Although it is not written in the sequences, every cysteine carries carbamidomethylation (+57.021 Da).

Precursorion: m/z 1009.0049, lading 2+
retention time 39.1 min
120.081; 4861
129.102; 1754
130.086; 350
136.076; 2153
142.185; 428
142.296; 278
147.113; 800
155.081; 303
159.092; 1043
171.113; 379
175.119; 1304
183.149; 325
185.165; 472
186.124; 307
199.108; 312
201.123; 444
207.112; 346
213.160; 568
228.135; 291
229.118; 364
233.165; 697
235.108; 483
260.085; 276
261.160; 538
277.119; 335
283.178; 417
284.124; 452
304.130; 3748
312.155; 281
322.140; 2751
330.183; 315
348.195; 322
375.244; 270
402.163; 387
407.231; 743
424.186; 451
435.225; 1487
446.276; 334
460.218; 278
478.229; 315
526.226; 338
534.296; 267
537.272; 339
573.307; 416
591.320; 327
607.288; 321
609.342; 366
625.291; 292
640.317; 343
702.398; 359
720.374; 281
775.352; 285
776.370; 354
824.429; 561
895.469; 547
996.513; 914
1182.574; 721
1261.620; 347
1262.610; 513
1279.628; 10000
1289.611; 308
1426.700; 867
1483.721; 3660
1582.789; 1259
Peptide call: SSFIVGFPGETASQYASLR
Certainty: 99%
Molecular formula: C91H137N23O29
Intensity explained: 78%
Measured neutral mass: 2015.995 Da
Peaks accounted for: imm F (120.08); imm Y (136.08); internal PG (155.08); y(1) (175.12); internal IV-CO (185.17); internal SL (201.12); internal SF-CO (207.11); internal IV (213.16); internal FI-CO (233.17); internal SF (235.11); internal FI (261.16); internal PGE (284.12); b(3)-H2O (304.13); b(3) (322.14); internal SFI-H2O (330.18); internal SFI (348.20); a(4) (407.23); b(4) (435.23); y(4) (446.28); b(5) (534.30); b(6)-H2O (573.31); b(6) (591.32); y(5) (609.34); y(12) 2+ (640.32); b(7)-H2O (720.37); y(7) (824.43); y(8) (895.47); y(9) (996.51); y(11) (1182.57); y(12)-H2O (1261.62); b(13)-H2O (1262.61); y(12) (1279.63); y(13) (1426.70); y(14) (1483.72); y(15) (1582.79)

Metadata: Enzyme used for proteolysis: trypsin. MS/MS on Q Exactive HF, fragmentation by HCD.